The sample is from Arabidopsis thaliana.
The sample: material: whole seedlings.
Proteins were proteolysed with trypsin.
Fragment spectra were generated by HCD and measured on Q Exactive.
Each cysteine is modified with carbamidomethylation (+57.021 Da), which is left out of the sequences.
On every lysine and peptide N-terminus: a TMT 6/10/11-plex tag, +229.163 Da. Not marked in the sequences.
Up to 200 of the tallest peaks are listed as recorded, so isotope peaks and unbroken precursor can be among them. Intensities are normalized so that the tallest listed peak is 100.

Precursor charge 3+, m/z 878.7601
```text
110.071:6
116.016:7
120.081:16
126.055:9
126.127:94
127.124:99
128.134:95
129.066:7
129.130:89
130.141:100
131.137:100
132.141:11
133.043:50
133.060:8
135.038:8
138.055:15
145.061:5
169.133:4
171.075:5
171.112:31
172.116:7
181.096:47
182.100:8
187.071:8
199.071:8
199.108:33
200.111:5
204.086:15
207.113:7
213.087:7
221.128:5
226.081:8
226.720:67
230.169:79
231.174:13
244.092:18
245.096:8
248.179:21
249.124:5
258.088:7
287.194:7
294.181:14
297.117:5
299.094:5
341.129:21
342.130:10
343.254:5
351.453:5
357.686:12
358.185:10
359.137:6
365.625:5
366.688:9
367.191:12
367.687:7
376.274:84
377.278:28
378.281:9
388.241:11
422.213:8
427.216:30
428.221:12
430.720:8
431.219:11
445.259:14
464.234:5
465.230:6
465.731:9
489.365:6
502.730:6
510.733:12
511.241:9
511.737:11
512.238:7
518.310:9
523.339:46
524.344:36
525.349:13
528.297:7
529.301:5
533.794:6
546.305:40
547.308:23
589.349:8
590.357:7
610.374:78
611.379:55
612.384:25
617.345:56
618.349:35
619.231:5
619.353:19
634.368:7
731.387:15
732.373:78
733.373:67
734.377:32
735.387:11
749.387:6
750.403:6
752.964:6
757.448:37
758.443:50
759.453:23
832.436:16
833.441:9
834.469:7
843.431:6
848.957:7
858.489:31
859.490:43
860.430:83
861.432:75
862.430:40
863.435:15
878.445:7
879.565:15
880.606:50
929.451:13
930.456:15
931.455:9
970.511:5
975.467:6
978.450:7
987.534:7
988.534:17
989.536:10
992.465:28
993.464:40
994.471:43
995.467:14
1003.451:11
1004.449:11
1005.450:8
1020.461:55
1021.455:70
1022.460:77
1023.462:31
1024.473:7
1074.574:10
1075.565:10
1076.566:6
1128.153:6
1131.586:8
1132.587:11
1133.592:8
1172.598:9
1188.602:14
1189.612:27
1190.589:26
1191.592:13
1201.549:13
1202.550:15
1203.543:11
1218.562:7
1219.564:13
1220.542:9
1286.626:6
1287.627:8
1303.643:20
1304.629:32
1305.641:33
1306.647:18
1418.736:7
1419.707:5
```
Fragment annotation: 120.081 is immonium F; 126.127 is reporter; 127.124 is reporter; 128.134 is reporter; 129.130 is reporter; 130.141 is reporter; 131.137 is reporter; 132.141 is reporter iso1; 133.043 is immonium C(cam); 230.169 is tag ion; 231.174 is tag ion iso1; 287.194 is b1; 341.129 is int. CPT-H2O; 342.130 is int. CPT-H2O iso1; 359.137 is int. CPT; 376.274 is y1; 377.278 is y1 iso1; 378.281 is y1 iso2; 388.241 is b2; 427.216 is int. PTID; 428.221 is int. PTID iso1; 445.259 is b3; 518.310 is a4; 523.339 is y2; 528.297 is b4-H2O; 529.301 is b4-H2O iso1; 546.305 is b4; 547.308 is b4 iso1; 589.349 is a5; 610.374 is y3; 611.379 is y3 iso1; 612.384 is y3 iso2; 617.345 is b5; 618.349 is b5 iso1; 619.353 is b5 iso2; 732.373 is b6; 733.373 is b6 iso1; 734.377 is b6 iso2; 735.387 is b6 iso3; 757.448 is y4; 832.436 is a7; 833.441 is a7 iso1; 858.489 is y5; 860.430 is b7; 861.432 is b7 iso1; 862.430 is b7 iso2; 863.435 is b7 iso3; 970.511 is y6-NH3; 987.534 is y6; 992.465 is a8; 1020.461 is b8; 1021.455 is b8 iso1; 1022.460 is b8 iso2; 1023.462 is b8 iso3; 1074.574 is y7; 1075.565 is y7 iso1; 1076.566 is y7 iso2; 1131.586 is y8; 1188.602 is y9; 1201.549 is b10-NH3; 1202.550 is b10-NH3 iso1; 1203.543 is b10-NH3 iso2; 1218.562 is b10; 1286.626 is y10-NH3; 1287.627 is y10-NH3 iso1; 1303.643 is y10
Top hit: GTGTAN(+0.98)QCPTIDGGSETFSFK, probable
Modified residues: deamidation on N6 | Chemical formula: C107[13C]8H178N26[15N]2O40S | Calculated mass: 2633.2685 Da | Error: -3.8 ppm | Cleavages seen: 19 of 20 | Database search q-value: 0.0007 | Measured neutral mass: 2633.258 Da | Order not shown by the fragments: P9-T10